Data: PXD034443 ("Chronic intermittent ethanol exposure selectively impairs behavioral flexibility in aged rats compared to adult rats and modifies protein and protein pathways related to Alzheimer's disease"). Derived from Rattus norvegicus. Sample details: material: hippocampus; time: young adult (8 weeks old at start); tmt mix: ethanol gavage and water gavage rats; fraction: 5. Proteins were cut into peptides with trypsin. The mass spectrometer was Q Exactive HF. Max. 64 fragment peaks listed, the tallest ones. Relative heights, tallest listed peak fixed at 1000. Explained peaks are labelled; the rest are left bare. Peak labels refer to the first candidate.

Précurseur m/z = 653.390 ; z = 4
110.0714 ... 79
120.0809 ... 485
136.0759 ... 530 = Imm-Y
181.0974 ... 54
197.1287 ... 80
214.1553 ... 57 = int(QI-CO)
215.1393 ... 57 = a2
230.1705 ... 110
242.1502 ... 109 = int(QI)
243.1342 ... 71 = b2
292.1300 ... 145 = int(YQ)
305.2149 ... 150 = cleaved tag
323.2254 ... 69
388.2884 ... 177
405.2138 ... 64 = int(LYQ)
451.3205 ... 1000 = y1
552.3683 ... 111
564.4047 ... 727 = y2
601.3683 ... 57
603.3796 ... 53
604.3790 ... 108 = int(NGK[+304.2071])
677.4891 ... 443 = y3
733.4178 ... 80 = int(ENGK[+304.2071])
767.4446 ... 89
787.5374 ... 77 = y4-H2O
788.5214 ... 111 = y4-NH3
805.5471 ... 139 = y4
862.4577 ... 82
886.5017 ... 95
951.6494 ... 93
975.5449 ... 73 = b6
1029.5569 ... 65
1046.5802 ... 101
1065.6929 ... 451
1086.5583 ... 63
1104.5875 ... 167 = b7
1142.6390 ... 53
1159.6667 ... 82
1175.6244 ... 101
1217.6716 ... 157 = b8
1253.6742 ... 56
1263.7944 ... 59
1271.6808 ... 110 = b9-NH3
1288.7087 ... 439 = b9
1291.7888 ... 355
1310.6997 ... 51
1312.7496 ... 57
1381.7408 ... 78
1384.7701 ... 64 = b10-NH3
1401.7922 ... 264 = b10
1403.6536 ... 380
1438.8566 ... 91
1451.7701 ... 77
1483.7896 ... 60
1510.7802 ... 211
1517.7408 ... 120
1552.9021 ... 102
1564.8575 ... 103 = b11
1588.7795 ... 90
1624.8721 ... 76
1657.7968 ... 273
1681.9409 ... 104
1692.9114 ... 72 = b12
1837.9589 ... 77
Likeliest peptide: LENGK[+304.2071]EELALYQIQLLK[+304.2071]
How sure: 0.99
PTMs: a TMTpro tag on K5 and a TMTpro tag on K17
Molecular formula: C107[13C]14H202N24[15N]4O34
Measured neutral mass: 2609.531 Da